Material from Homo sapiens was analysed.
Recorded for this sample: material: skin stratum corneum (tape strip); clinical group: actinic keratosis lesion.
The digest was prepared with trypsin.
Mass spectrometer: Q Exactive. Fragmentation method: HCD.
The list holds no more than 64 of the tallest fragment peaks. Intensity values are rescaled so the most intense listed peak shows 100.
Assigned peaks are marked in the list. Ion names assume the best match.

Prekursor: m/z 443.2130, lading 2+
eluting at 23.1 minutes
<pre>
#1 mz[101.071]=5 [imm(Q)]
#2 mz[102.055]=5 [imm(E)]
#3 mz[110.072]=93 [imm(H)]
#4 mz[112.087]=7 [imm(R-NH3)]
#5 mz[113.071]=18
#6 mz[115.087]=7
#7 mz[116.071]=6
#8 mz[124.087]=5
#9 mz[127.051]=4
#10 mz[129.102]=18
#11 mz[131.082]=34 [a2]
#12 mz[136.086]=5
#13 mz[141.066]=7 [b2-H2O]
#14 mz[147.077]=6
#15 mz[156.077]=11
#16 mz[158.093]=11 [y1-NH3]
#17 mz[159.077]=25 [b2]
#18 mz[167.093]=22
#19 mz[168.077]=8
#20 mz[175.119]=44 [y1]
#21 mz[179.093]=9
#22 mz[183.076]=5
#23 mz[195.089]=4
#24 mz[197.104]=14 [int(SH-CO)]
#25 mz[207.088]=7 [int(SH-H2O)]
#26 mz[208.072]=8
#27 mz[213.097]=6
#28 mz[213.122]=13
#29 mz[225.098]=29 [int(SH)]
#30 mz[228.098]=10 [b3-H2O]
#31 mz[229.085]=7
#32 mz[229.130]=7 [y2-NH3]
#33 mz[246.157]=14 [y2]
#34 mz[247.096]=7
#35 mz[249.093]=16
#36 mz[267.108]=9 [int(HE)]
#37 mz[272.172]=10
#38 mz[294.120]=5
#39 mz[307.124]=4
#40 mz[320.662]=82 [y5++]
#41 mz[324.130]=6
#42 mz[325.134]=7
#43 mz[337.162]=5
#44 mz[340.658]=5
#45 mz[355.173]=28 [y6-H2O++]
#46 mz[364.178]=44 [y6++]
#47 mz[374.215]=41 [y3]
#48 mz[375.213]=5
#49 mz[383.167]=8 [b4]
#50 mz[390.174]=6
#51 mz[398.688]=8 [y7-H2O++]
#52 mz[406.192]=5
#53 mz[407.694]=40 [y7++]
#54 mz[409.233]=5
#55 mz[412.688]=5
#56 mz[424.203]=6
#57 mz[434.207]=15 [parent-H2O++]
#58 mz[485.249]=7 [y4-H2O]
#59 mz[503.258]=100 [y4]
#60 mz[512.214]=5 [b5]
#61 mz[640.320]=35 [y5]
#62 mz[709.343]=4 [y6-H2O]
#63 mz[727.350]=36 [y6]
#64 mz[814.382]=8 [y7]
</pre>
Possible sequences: {"ASSHEQAR": 0.99}
Mods: none
Calculated mass: 884.4100 Da
Mass error: +1.6 ppm
Explained intensity: 75%
Bond coverage: 7 of 7
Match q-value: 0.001
From protein: Filaggrin (FLG, P20930)
Protein's organism: Homo sapiens
Termini: one end was not made by the enzyme
Order taken from the database: none